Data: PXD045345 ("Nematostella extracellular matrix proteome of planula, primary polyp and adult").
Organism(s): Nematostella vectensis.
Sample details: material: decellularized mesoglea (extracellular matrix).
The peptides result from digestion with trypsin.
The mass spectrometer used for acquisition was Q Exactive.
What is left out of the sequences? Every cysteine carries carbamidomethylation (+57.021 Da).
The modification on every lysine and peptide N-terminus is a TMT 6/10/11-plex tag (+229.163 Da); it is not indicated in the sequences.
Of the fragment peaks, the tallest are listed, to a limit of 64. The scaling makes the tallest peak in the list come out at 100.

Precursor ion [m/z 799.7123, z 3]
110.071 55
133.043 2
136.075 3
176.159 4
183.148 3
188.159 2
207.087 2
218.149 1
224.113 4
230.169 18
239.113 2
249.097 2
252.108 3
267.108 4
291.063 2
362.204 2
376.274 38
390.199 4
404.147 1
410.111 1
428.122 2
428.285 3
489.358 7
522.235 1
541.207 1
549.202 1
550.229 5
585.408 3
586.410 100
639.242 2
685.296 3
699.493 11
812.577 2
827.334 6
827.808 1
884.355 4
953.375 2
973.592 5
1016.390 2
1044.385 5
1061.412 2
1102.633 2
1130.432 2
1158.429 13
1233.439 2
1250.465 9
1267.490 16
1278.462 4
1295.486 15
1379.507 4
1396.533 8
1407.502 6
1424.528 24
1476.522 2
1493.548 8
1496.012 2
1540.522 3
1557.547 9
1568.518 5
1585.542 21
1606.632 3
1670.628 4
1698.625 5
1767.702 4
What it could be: none found
Observed mass: 2396.115 Da